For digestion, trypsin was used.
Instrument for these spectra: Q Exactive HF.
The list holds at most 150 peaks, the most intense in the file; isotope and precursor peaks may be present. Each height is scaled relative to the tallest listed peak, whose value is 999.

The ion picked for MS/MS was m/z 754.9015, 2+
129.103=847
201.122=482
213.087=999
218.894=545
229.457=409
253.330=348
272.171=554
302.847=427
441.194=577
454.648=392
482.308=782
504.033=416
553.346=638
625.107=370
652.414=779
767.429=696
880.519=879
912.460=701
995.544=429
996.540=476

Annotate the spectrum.
272.171 -> y(2)+ | 482.308 -> y(4)+ | 553.346 -> y(5)+ | 652.414 -> y(6)+ | 767.429 -> y(7)+ | 880.519 -> y(8)+ | 995.544 -> y(9)+ | 213.087 -> int. PD | 441.194 -> int. PDLD | 996.540 -> y(9)+ isotope

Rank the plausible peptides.
TSPDLDLDVAPIPR, probability 99%

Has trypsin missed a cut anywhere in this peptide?
Missed cleavages: none.

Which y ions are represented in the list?
y2, y4, y5, y6, y7, y8 and y9.